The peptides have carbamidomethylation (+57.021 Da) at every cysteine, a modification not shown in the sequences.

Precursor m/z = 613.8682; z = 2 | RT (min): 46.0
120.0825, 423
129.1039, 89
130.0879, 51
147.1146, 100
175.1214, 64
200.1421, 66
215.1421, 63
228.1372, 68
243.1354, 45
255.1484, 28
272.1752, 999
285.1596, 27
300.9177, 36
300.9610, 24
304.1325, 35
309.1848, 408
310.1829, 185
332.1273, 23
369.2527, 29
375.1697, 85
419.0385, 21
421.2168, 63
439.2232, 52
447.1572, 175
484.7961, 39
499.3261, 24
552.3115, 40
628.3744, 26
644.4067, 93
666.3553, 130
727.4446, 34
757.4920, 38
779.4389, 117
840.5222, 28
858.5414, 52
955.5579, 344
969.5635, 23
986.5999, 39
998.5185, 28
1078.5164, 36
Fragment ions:
272.1752: y2
955.5579: b9
175.1214: y1
727.4446: b7
255.1484: y2-17
840.5222: b8
628.3744: b6
499.3261: b5
Possible peptides:
* KGLSLEVIDPR, confident, 99%
Elemental formula: C54H95N15O17 | Theoretical neutral mass: 1225.7030 Da | Error: +15.3 ppm | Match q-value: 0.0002 | Species: Carnobacterium maltaromaticum | Precursor neutral mass: 1225.722 Da

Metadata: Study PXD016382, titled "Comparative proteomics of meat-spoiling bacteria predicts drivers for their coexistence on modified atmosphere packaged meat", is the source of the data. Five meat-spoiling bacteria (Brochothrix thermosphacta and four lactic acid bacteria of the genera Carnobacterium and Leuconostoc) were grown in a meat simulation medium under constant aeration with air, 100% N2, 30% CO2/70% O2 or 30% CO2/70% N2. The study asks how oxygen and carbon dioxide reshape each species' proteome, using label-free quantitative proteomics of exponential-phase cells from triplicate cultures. The digesting enzyme was trypsin. Fragmentation was carried out by HCD, with Q Exactive HF-X as the instrument.